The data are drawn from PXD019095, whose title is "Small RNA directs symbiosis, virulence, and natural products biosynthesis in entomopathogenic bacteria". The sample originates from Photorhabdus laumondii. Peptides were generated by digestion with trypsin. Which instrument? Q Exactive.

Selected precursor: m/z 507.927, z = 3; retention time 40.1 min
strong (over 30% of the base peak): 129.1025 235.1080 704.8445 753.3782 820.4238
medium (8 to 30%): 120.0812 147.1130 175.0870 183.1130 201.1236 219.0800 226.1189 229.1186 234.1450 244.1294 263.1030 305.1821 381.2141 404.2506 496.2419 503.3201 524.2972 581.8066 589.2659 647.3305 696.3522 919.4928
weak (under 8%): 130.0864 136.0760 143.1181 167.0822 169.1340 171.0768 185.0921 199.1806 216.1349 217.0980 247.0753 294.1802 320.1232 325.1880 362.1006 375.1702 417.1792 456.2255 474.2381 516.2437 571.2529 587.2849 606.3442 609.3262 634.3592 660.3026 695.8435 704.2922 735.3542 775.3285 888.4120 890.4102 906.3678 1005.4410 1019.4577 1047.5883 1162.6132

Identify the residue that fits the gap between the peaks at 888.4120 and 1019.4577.
With a residue mass of 131.0405, methionine (M) matches the gap of 131.0457.

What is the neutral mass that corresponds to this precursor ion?
The calculation (m/z − 1.00728) × 3 returns 1520.759 Da.

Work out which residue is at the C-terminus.
It is lysine (K).

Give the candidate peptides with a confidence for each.
IDMDKVDAMVVASK (very strong)

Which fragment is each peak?
129.1025 [y1-H2O]; 130.0864 [y1-NH3]; 147.1130 [y1]; 201.1236 [a2]; 216.1349 [y2-H2O]; 219.0800 [internal DM-CO]; 229.1186 [b2]; 234.1450 [y2]; 244.1294 [internal DK]; 247.0753 [internal DM]; 305.1821 [y3]; 362.1006 [internal DMD]; 375.1702 [internal MDK]; 404.2506 [y4]; 417.1792 [internal VDAM]; 474.2381 [internal MDKV]; 503.3201 [y5]; 524.2972 [y10 2+]; 581.8066 [y11 2+]; 634.3592 [y6]; 647.3305 [y12 2+]; 695.8435 [y13-H2O 2+]; 704.8445 [y13 2+]; 820.4238 [y8]; 888.4120 [b8]; 919.4928 [y9]; 1019.4577 [b9]; 1047.5883 [y10]; 1162.6132 [y11]
Probably co-isolated: DFGSIDSFK/2 at m/z 508.24, with 263.1030 [b2]; 294.1802 [y2]; 320.1232 [b3]; 381.2141 [y3]; 496.2419 [y4]; 609.3262 [y5]; 696.3522 [y6]; 753.3782 [y7]